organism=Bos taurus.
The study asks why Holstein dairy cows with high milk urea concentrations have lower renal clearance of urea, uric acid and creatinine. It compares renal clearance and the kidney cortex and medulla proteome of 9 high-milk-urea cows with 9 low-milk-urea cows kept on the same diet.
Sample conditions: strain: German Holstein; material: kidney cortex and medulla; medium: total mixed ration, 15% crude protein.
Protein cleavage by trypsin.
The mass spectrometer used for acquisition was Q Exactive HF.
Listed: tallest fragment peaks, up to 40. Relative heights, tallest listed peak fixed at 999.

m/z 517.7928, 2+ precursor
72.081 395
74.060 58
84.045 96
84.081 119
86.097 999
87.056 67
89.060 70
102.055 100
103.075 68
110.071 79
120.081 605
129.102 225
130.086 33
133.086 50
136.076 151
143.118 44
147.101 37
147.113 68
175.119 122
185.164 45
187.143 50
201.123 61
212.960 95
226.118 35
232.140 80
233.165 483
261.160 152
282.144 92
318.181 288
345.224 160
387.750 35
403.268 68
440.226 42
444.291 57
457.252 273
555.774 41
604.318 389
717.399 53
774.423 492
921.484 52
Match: LFGIFPQGR
Probability correct: 99%
Backbone bonds with an ion: 7 of 8
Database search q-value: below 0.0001
Protein's organism: Bos taurus
Measured neutral mass: 1033.571 Da
Order taken from the database: P6-Q7
Fragment matches:
175.119	y1
232.140	y2
457.252	y4
604.318	y5
717.399	y6
774.423	y7
921.484	y8
261.160	b2
318.181	b3
440.226	y4-NH3
233.165	a2
226.118	internal PQ
84.045	immonium Q-NH3
86.097	immonium L/I
120.081	immonium F